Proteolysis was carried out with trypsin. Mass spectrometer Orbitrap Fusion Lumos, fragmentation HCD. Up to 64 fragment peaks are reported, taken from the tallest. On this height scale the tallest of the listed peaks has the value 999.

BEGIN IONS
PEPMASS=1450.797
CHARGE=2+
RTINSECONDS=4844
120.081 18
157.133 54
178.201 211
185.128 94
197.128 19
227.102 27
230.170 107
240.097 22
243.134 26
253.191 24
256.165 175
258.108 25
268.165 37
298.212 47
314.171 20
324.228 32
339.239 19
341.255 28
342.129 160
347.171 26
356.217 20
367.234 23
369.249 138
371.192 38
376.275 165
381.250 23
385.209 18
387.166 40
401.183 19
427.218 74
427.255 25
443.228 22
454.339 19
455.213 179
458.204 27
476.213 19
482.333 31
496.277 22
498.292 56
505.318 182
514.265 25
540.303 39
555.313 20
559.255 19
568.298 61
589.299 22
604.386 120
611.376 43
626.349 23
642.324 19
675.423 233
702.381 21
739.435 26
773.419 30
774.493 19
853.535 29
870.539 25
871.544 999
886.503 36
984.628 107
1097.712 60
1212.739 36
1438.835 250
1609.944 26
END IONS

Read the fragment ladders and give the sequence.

The precursor sits at m/z 1450.797 with charge 2+, so the neutral mass is 2899.579 Da.

y series read C-terminus first; origin at water plus a proton (19.018):
y1 376.275: +357.257 = K(+229.16)
y2 505.318: +129.043 = E
y3 604.386: +99.068 = V
y4 675.423: +71.037 = A
y5 774.493: +99.070 = V
y6 871.544: +97.051 = P
y7 984.628: +113.084 = L/I
y8 1097.712: +113.084 = L/I
y9 1212.739: +115.027 = D
y11 1438.835: +226.096 = tentatively E + P, order unknown
Remainder from the last y ion to MH+: 1461.75 = an unread stretch

b ladder, read from the N-terminal end, beginning with a proton (1.007):
b2 185.128: +184.121 = tentatively A + L/I, order unknown
b3 256.165: +71.037 = A
b4 369.249: +113.084 = L/I
b5 482.333: +113.084 = L/I
b6 611.376: +129.043 = E
b7 739.435: +128.059 = Q
b8 886.503: +147.068 = F

Joining the ladders at b 886.503 and y 1438.835: 576.26 = an unread stretch

So far the sequence reads {184.121}ALLEQF{576.26}{226.096}DLLPVAVEK(+229.16), with masses in place of the unread parts. Any L could be I.

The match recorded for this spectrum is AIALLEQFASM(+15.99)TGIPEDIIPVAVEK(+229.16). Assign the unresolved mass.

AI weighs 184.121, for the gap of 184.121.
ASM(+15.99)TGI weighs 576.258, for the gap of 576.26.
PE weighs 226.095, for the gap of 226.096.
Peptide mass: 2899.582 Da (calculated).

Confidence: confident
Marked peaks: 120.081 imm(F), 157.133 a2, 185.128 b2, 197.128 internal-PV, 227.102 internal-PE, 230.170 tag ion, 240.097 internal-EQ-H2O, 243.134 internal-LE, 256.165 b3, 258.108 internal-EQ, 268.165 internal-GIP, 298.212 internal-IAL, 324.228 internal-IIP, 341.255 a4, 342.129 internal-PED, 347.171 internal-QFA, 356.217 internal-LLE, 367.234 internal-PVAV, 369.249 b4, 371.192 internal-LEQ, 376.275 y1, 381.250 internal-IPVA, 427.255 internal-ALLE, 454.339 a5, 455.213 internal-IPED, 476.213 internal-EQFA, 482.333 b5, 496.277 internal-PVAVE, 505.318 y2, 568.298 internal-PEDII, 604.386 y3, 611.376 b6, 675.423 y4, 739.435 b7, 774.493 y5, 853.535 y6-H2O, 871.544 y6, 886.503 b8, 984.628 y7, 1097.712 y8, 1212.739 y9, 1438.835 y11